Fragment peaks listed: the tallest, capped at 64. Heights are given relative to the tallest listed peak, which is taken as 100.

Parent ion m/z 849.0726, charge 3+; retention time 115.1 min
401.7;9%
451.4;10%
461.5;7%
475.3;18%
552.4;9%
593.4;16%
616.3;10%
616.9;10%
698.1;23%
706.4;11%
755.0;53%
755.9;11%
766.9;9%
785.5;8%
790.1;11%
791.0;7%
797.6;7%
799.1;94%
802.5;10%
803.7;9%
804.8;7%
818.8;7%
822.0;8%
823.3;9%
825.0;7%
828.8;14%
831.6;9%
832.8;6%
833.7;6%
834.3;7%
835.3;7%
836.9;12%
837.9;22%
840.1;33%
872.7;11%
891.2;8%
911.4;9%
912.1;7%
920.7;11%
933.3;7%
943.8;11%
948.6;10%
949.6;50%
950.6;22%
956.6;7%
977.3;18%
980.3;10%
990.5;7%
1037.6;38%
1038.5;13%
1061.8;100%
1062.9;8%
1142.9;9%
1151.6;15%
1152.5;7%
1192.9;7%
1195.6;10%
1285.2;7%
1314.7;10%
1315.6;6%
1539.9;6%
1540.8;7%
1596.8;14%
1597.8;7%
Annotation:
y5+	593.4
y6+ +I	706.4
y9+ +PSF	1037.6
y10+ +N	1151.6
y11+ +Y	1314.7
y14+ +PGQ	1596.8
y14++	799.1
y15++ +F	872.7
b4+	802.5
b4++	401.7
b5+ +F	949.6
b5++	475.3
b7++ +PG	552.4
b8++ +Q	616.3
b9++ +Y	698.1
b10++ +N	755.0
b13++ +PSF	920.7
b14++ +I	977.3
b17++ +SDE	1142.9
y14-H2O++	790.1
b13-H2O++	911.4
b5+ isotope	950.6
y9+ isotope	1038.5
y10+ isotope	1152.5
y11+ isotope	1315.6
y14+ isotope	1597.8
Peptide: [TMTpro]-HSC[Carbamidomethyl]IFPGQYNPSFISDESR
ID confidence: 99%
PTMs: a TMTpro tag on the N-terminus and carbamidomethylation on C3 | Elemental formula: C106[13C]7H166N28[15N]2O35S | Calculated monoisotopic mass: 2544.2028 Da | Error: -2.7 ppm | Precursor neutral mass: 2544.196 Da | Residues whose order the peaks leave open: H1-I4, P6-G7, P11-F13, S15-E17, S18-R19

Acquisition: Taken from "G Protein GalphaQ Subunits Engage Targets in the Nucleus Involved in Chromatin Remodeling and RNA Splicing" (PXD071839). In terms of species, the sample is from Homo sapiens. Recorded for this sample: strain: HEK293A; material: cells; extract: streptavidin pulldown of biotinylated proteins; multiplexed conditions: Galphaq(Q209L)-TurboID, Galphaq(wild type)-TurboID, TurboID-CaaX control. The protein sample was treated with trypsin for digestion. Mass spectrometer Orbitrap Fusion, fragmentation CID. Fragment tolerance: 0.5 m/z.